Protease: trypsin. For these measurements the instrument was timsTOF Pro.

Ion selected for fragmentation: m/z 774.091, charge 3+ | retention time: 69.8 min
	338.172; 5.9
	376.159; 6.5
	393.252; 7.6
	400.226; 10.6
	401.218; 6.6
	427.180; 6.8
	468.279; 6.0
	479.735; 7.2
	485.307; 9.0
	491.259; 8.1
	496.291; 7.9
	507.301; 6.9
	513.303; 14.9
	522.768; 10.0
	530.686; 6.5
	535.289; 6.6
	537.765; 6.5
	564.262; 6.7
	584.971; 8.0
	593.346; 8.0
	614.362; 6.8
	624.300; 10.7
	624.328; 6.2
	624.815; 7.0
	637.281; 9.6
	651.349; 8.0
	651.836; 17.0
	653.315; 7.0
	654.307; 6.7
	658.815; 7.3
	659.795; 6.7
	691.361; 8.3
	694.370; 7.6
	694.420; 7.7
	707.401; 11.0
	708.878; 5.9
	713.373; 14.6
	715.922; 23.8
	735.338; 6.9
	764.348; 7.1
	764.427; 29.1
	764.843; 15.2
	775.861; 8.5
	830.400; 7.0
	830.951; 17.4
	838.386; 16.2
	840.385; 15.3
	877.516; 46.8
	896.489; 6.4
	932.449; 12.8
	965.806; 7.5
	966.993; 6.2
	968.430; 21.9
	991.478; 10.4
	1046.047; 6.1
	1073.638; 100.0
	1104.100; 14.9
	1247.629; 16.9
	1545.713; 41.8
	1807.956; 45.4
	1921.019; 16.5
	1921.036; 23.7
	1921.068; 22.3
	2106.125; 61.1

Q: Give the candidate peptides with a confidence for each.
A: LTGQIFDDTKQPVIGANVYIK (0.99)

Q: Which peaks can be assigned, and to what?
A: 1073.638 y10 | 2106.125 y19 | 877.516 y8 | 1807.956 y16 | 764.427 y7 | 715.922 y13^2+ | 1921.036 y17 | 830.951 y15^2+ | 1247.629 b11 | 513.303 b5 | 1104.100 y20^2+ | 713.373 b13-18^2+ | 707.401 y6 | 400.226 b4 | 991.478 b9 | 485.307 a5 | 624.328 b11^2+

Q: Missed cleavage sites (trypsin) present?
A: n = 1; after K10.

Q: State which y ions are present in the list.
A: y6, y7, y8, y10, y13, y15, y16, y17, y19 and y20.

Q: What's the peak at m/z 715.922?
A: The identity of the m/z 715.922 peak is y13^2+: the last 13 residues (TKQPVIGANVYIK), charge 2+.

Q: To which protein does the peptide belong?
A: Outer membrane receptor proteins, mostly Fe transport (SAMN05444388_103133, A0A1M5KNR4), residues 110 to 130.